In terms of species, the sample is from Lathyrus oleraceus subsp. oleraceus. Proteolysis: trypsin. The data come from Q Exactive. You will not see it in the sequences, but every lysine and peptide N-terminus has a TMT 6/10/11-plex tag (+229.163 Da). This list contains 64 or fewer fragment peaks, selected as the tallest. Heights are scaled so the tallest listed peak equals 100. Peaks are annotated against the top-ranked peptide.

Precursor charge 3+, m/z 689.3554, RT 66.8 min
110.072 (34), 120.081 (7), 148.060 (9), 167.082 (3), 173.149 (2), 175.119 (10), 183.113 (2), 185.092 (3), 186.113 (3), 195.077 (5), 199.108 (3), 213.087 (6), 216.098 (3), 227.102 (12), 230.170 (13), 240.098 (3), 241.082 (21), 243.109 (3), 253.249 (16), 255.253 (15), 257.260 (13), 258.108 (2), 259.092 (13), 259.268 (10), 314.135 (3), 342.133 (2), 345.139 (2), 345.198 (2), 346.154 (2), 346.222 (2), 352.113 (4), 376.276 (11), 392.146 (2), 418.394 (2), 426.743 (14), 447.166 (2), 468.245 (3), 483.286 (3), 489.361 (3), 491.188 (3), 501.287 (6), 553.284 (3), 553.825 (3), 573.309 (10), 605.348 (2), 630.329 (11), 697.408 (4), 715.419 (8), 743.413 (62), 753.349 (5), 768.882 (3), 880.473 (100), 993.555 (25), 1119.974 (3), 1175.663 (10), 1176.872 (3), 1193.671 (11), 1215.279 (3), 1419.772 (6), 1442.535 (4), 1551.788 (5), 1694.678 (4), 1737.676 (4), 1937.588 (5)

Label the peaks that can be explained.
y1 = 148.060, b3 = 573.309, b4 = 630.329, b5 = 743.413, b6 = 880.473, b7 = 993.555, b8 2+ = 553.825, b9 = 1193.671, b11 = 1419.772, y2-H2O = 259.092, b9-H2O = 1175.663, a5 = 715.419, int SP-H2O = 167.082, int SP = 185.092, int PE-CO = 199.108, int PE = 227.102, int QE-H2O = 240.098, int QE = 258.108, int SPE = 314.135, int PELQ = 468.245, imm H = 110.072, whole tag = 230.170

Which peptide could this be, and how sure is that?
VEDGLHIISPELQEEE
Est. probability: 99%
Alternative assignments: none close

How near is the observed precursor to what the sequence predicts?
A theoretical m/z of 689.3545 puts the error at +1.2 ppm.

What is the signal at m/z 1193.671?
Assignment for m/z 1193.671: b9, i.e. the first 9 residues (VEDGLHIIS), charge 1+.